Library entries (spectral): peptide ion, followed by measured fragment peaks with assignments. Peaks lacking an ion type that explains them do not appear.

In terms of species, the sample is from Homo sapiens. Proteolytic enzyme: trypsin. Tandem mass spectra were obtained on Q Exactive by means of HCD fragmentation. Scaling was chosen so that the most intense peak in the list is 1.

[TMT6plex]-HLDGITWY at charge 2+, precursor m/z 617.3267
> 159.09 1.000 "imm(W)"
> 652.36 0.364 "b4+"
> 367.23 0.282 "b1+"
> 595.34 0.275 "b3+"
> 230.17 0.215 "cleaved tag"
> 326.68 0.162 "b4++"
> 260.14 0.143 "TW-CO internal"
> 737.45 0.138 "a5+"
> 765.45 0.138 "b5+"
> 848.48 0.123 "b6-H2O+"
> 136.08 0.108 "imm(Y)"
> 480.31 0.092 "b2+"
> 288.13 0.067 "TW internal"
> 339.23 0.059 "a1+"
> 182.08 0.057 "y1+"
> 424.75 0.038 "b6-H2O++"
> 866.49 0.036 "b6+"
> 110.07 0.035 "imm(H)"
> 452.32 0.023 "a2+"
> 270.12 0.018 "TW-H2O internal"
> 368.16 0.018 "y2+"
Match confidence: 99%

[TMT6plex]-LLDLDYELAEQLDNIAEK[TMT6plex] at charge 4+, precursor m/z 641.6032
> 136.08 1.000 "imm(Y)"
> 799.47 0.813 "b5+"
> 576.35 0.798 "y3+"
> 376.28 0.536 "y1+"
> 505.32 0.505 "y2+"
> 571.36 0.406 "b3+"
> 230.17 0.319 "cleaved tag"
> 102.06 0.260 "imm(E)"
> 1091.58 0.257 "b7+"
> 962.54 0.167 "b6+"
> 201.09 0.163 "AE internal"
> 240.10 0.145 "EQ-H2O internal"
> 343.25 0.124 "b1+"
> 293.11 0.119 "YE internal"
> 684.45 0.114 "b4+"
> 101.07 0.114 "imm(Q)"
> 258.11 0.108 "EQ internal"
> 329.15 0.104 "AEQ internal"
> 456.34 0.103 "b2+"
> 173.09 0.097 "AE-CO internal"
> 230.08 0.092 "DN internal"
> 185.13 0.077 "LA internal"
> 487.31 0.077 "y2-H2O+"
> 229.12 0.071 "LD internal"
> 689.44 0.068 "y4+"
> 343.16 0.064 "LDN internal"
> 918.51 0.062 "y6+"
> 803.48 0.058 "y5+"
> 251.10 0.057 "DY-CO internal"
> 157.13 0.055 "LA-CO internal"
> 315.26 0.048 "a1+"
> 200.14 0.046 "NI-CO internal"
> 244.16 0.046 "y2-H2O++"
> 353.18 0.044 "EQL-H2O internal"
> 1204.67 0.044 "b8+"
> 225.12 0.041 "EL-H2O internal"
> 357.18 0.040 "QLD internal"
> 314.17 0.039 "ELA internal"
> 442.23 0.036 "LAEQ internal"
> 242.15 0.034 "QL internal"
> 214.15 0.034 "QL-CO internal"
> 1063.59 0.033 "a7+"
> 215.14 0.032 "EL-CO internal"
> 934.54 0.032 "a6+"
> 558.34 0.031 "y3-H2O+"
> 265.12 0.028 "YE-CO internal"
> 201.12 0.027 "LD-CO internal"
> 243.13 0.026 "EL internal"
> 279.10 0.024 "DY internal"
> 1031.59 0.024 "y7+"
> 311.13 0.022 "AEQ-H2O internal"
> 228.13 0.022 "NI internal"
> 408.14 0.020 "DYE internal"
> 1275.70 0.019 "b9+"
> 344.14 0.018 "DLD internal"
> 471.22 0.014 "QLDN internal"
> 296.16 0.014 "ELA-H2O internal"
> 359.25 0.014 "y1-NH3+"
> 371.19 0.014 "EQL internal"
Match confidence: 99%

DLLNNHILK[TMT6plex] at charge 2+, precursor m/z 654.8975
> 489.36 1.000 "y2+"
> 376.28 0.656 "y1+"
> 230.17 0.553 "cleaved tag"
> 110.07 0.528 "imm(H)"
> 201.12 0.478 "a2+"
> 602.44 0.473 "y3+"
> 229.12 0.385 "b2+"
> 223.16 0.127 "HI-CO internal"
> 739.50 0.120 "y4+"
> 252.11 0.109 "NH internal"
> 366.15 0.087 "NNH internal"
> 251.15 0.087 "HI internal"
> 228.13 0.084 "LN internal"
> 370.25 0.081 "y4++"
> 707.35 0.072 "b6+"
> 679.35 0.064 "a6+"
> 342.20 0.063 "b3+"
> 479.24 0.054 "LNNH internal"
> 365.19 0.043 "NHI internal"
> 690.32 0.040 "b6-NH3+"
> 224.11 0.037 "NH-CO internal"
> 646.38 0.036 "p-NH3++"
> 853.55 0.034 "y5+"
> 229.09 0.034 "NN internal"
> 475.78 0.028 "y6-NH3++"
> 342.18 0.028 "LNN internal"
> 967.59 0.026 "y6+"
> 570.29 0.025 "b5+"
> 199.18 0.025 "LL-CO internal"
> 418.76 0.023 "y5-NH3++"
> 484.30 0.023 "y6++"
> 456.24 0.023 "b4+"
> 324.19 0.022 "b3-H2O+"
> 950.56 0.020 "y6-NH3+"
> 211.11 0.019 "b2-H2O+"
> 227.18 0.019 "LL internal"
> 820.43 0.019 "b7+"
Match confidence: 99%